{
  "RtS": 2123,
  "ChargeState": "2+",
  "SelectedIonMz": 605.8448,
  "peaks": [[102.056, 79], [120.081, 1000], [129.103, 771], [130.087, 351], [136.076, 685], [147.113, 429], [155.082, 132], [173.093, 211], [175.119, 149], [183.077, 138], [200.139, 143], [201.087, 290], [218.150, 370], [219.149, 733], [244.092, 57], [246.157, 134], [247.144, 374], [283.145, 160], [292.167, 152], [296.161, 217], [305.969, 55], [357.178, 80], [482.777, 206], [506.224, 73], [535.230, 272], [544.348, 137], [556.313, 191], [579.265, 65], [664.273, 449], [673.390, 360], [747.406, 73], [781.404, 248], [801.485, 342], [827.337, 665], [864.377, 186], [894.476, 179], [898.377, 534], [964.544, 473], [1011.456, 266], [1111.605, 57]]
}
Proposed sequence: VFYKENIVAK
Chance of being right: 99%
Mods: none
Calculated mass: 1209.6758 Da
Share of listed intensity explained: 62%
Bond coverage: 8 of 9
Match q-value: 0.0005
Precursor neutral mass: 1209.675 Da
Order taken from the database: N6-I7
Annotation: immonium F = 120.081 | y1-H2O = 129.103 | a2 = 219.149 | immonium Y = 136.076 | y8 = 964.544 | y1 = 147.113 | b2 = 247.144 | y2 = 218.150 | y6 = 673.390 | y1-NH3 = 130.087 | y7 = 801.485 | y8(2+) = 482.777 | y9(2+) = 556.313 | b7 = 894.476 | internal YK = 292.167 | y2-H2O = 200.139 | y5 = 544.348 | internal ENI = 357.178 | immonium E = 102.056 | internal EN = 244.092 | y9 = 1111.605

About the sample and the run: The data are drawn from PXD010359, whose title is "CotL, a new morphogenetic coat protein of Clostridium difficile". Species: Clostridioides difficile 630. Spore protein pellets in 8 M urea/100 mM NH4HCO3, sonicated, reduced (TCEP), alkylated (iodoacetamide), digested with Lys-C then trypsin, C18 desalted; nLC-1000 coupled to Q Exactive HF, DDA. The sample: strain: 630; material: spores; extract: total spore proteins, urea 8 M. Proteins were subjected to digestion with trypsin. The instrument was Q Exactive HF, and the fragmentation method was HCD.